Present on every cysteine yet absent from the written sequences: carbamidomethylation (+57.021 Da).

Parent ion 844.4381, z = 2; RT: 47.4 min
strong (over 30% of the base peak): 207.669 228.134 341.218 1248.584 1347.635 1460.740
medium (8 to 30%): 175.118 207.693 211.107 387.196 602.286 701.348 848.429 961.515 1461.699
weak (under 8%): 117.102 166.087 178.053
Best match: VQIVGDDLFVTNPDR
Match confidence: firm
Also possible: none in contention
Elemental formula: C74H118N20O25
Theoretical neutral mass: 1686.8577 Da
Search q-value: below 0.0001
Source protein: Enolase (eno, A0A9R0UDF2)
Species: Amycolatopsis mediterranei
Residues the ladder does not order: V1-Q2, G5-D7, T11-N12, P13-D14
Marked peaks:
y(1): 175.118
y(3): 387.196
y(5): 602.286
y(6): 701.348
y(7): 848.429
y(8): 961.515
y(11): 1248.584
y(12): 1347.635
y(13): 1460.740
b(2): 228.134
b(3): 341.218
b(2)-NH3: 211.107

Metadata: Taxon: Amycolatopsis mediterranei S699. Conditions of this sample: material: cells. The protease used was trypsin. The mass spectrometer was Q Exactive.